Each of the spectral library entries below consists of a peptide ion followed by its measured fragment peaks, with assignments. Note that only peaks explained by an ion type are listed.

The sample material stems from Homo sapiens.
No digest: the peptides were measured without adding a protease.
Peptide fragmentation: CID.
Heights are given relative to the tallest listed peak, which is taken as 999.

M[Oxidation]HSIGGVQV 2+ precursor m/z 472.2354
[
228.1340(95) = y2-18,
229.1180(135) = y2-17,
246.1440(107) = y2,
349.6670(257) = b7^2+,
404.6913(144) = b8-18^2+,
405.1846(100) = b8-17^2+,
413.6968(999) = b8^2+,
440.2362(30) = parent-64^2+,
485.2173(40) = b4,
542.2374(31) = b5,
599.2598(41) = b6,
698.3278(393) = b7,
826.3864(174) = b8
]
Confidence in the match: 0.99

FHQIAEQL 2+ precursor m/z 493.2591
[
242.1502(367) = y2-18,
243.1335(295) = y2-17,
260.1601(251) = y2,
285.1342(130) = b2,
329.1447(136) = AEQ internal,
371.1922(193) = y3-18,
372.1743(99) = y3-17,
389.2029(175) = y3,
418.7076(223) = b7-18^2+,
419.2010(203) = b7-17^2+,
419.7258(93) = y7^2+,
427.7112(999) = b7^2+,
443.2140(171) = y4-17,
460.2393(330) = y4,
526.2767(480) = b4,
597.3153(626) = b5,
726.3590(817) = b6,
854.4082(571) = b7
]
Confidence in the match: 0.99

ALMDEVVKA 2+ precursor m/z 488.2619
[
157.1334(172) = a2,
185.1284(109) = b2,
201.1232(79) = y2-17,
218.1497(239) = y2,
228.1705(39) = VK internal,
316.1674(24) = b3,
317.2176(62) = y3,
327.2376(31) = VVK internal,
396.2016(140) = y7^2+,
416.2867(33) = y4,
431.1934(33) = b4,
443.7351(286) = b8^2+,
452.7433(30) = y8^2+,
545.3284(26) = y5,
560.2382(78) = b5,
641.2966(23) = b6-18,
659.3068(124) = b6,
660.3570(276) = y6,
730.3823(34) = a7,
740.3621(47) = b7-18,
758.3748(979) = b7,
791.3964(999) = y7,
886.4724(86) = b8
]
Confidence in the match: 0.99

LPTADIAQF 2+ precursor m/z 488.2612
[
166.0862(290) = y1,
200.1028(24) = AQ internal,
276.1337(44) = y2-18,
277.1180(73) = y2-17,
294.1444(83) = y2,
313.1861(14) = IAQ internal,
348.1548(67) = y3-17,
365.1812(108) = y3,
461.2385(25) = y4-17,
470.2599(26) = a5,
498.2556(69) = b5,
611.3395(259) = b6,
682.3770(250) = b7,
792.4244(37) = b8-18,
793.4126(35) = b8-17,
810.4354(999) = b8,
844.4233(83) = y8-18
]
Confidence in the match: 0.85
Alternative assignments: TPLDAIAQF (confidence 0.10)

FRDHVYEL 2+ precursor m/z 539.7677
[
243.1335(131) = y2-18,
261.1436(27) = y2,
265.1178(46) = YE-28 internal,
293.1127(163) = YE internal,
328.1686(37) = b5^2+,
392.1808(16) = VYE internal,
400.6928(21) = b6-18^2+,
406.1959(20) = y3-18,
409.7000(143) = b6^2+,
419.2030(14) = b3,
424.2081(89) = y3,
465.2143(87) = b7-18^2+,
474.2212(999) = b7^2+,
556.2617(94) = b4,
627.3386(18) = a5,
637.3199(22) = b5-18,
655.3306(416) = b5,
775.3595(15) = y6,
818.3942(296) = b6,
947.4369(38) = b7
]
Confidence in the match: 0.99